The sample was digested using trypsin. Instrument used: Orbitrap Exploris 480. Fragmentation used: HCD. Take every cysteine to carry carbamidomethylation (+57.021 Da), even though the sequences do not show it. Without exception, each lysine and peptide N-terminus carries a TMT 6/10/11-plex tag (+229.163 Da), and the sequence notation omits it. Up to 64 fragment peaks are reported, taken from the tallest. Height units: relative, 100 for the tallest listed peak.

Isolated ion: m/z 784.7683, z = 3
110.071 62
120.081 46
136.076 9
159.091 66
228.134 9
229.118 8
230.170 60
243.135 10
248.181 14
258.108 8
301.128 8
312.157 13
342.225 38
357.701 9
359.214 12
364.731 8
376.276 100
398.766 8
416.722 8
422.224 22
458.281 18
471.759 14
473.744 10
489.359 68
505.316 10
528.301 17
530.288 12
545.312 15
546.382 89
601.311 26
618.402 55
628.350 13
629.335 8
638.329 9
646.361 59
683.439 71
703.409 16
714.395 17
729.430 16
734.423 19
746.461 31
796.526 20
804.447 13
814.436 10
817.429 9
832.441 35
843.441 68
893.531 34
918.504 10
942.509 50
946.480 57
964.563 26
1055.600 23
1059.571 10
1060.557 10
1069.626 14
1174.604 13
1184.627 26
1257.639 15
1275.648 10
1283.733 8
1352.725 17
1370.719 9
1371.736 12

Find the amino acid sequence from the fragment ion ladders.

Since the precursor at m/z 784.7683 has charge 3+, its neutral mass is 2351.283 Da.

We read the y series from the C-terminus, starting from water plus a proton (19.018):
y1 376.276: +357.258 = K(+229.16)
y2 489.359: +113.083 = L/I
y3 618.402: +129.043 = E
y4 746.461: +128.059 = Q
y5 893.531: +147.070 = F
y6 964.563: +71.032 = A
Intact peptide (MH+) less the final y ion: 1387.73 = a stretch of undetermined residues

b ladder, starting at 1.007 for a proton, read from the N-terminus:
b1 359.214: +358.207 = E with the terminal +229.16
b2 458.281: +99.067 = V
b3 545.312: +87.031 = S
b4 646.361: +101.049 = T
b5 832.441: +186.080 = W
b6 946.480: +114.039 = N
b7 1059.571: +113.091 = L/I
b8 1174.604: +115.033 = D
b9 1275.648: +101.044 = T

Joining the ladders at b 1275.648 and y 964.563: 113.09 = L/I

We match the spectrum to EVSTWNLDTLAFQELK, calculated mass 2351.278 Da. These steps cannot tell L from I.

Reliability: 99%
Assigned peaks: 376.276 y(1) | 489.359 y(2) | 159.091 Imm-W | 230.170 intact tag | 646.361 b(4) | 946.480 b(6) | 618.402 y(3) | 120.081 Imm-F | 832.441 b(5) | 893.531 y(5) | 746.461 y(4) | 964.563 y(6) | 458.281 b(2) | 729.430 y(4)-NH3 | 1257.639 b(9)-H2O | 545.312 b(3) | 1174.604 b(8) | 628.350 b(4)-H2O | 804.447 a(5) | 359.214 b(1) | 814.436 b(5)-H2O | 1275.648 b(9) | 243.135 internal EL | 1059.571 b(7) | 1370.719 b(10)-H2O | 228.134 internal NL | 258.108 internal QE | 229.118 internal LD | 301.128 internal WN | 364.731 y(4)-H2O 2+